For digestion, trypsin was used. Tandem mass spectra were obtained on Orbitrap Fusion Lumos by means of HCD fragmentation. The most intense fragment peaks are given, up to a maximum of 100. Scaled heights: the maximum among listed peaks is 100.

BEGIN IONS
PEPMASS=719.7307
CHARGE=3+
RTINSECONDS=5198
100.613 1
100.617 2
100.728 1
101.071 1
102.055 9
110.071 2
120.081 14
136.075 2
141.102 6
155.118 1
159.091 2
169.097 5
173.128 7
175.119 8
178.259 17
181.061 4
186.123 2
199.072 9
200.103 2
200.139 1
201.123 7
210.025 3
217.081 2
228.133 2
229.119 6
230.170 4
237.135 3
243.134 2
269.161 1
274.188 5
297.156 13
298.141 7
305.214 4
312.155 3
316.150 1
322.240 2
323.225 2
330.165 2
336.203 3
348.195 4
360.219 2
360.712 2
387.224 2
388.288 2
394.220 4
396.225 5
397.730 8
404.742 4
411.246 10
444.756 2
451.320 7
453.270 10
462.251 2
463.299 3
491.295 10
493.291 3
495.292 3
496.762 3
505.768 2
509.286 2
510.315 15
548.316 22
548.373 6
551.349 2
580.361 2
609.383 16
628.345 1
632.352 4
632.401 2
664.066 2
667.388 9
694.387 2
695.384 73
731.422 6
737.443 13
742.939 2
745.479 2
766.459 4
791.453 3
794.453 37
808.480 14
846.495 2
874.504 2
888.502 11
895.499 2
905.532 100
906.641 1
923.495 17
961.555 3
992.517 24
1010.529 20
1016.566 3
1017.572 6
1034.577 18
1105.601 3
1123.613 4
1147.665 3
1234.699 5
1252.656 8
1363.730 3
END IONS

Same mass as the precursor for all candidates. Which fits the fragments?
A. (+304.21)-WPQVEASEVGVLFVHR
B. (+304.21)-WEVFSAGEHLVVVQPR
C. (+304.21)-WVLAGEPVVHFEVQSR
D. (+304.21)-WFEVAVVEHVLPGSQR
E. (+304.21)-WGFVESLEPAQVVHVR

Answer: E
For the b and y ions, the match counts are 4 for A, 2 for B, 2 for C, 2 for D and 22 for E.

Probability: 0.99
Peak assignments: 101.07: immonium Q, 102.06: immonium E, 110.07: immonium H, 120.08: immonium F, 141.10: int(PA-CO), 159.09: immonium W, 169.10: int(PA), 173.13: int(SL-CO), 175.12: y1, 199.07: int(ES-H2O), 200.10: int(AQ), 200.14: int(QV-CO), 201.12: int(SL), 217.08: int(ES), 228.13: int(QV), 229.12: int(VE), 237.14: int(VH), 243.13: int(LE), 274.19: y2, 297.16: int(PAQ), 298.14: int(EPA), 305.21: whole tag, 312.16: int(ESL-H2O), 316.15: int(VES), 330.17: int(ESL), 336.20: int(VVH), 360.71: y6-NH3++, 394.22: y3-NH3, 396.23: int(PAQV), 404.74: y7++, 411.25: y3, 444.76: y8-NH3++, 453.27: y8++, 463.30: a1, 491.30: b1, 493.29: y4-NH3, 495.29: int(PAQVV), 510.32: y4, 548.32: b2, 609.38: y5, 632.35: int(PAQVVH), 667.39: a3, 695.38: b3, 737.44: y6, 766.46: a4, 791.45: y7-NH3, 794.45: b4, 808.48: y7, 888.50: y8-NH3, 895.50: a5, 905.53: y8, 923.50: b5, 992.52: b6-H2O, 1010.53: b6, 1016.57: y9-H2O, 1034.58: y9, 1105.60: b7-H2O, 1123.61: b7, 1147.67: y10, 1234.70: y11, 1252.66: b8, 1363.73: y12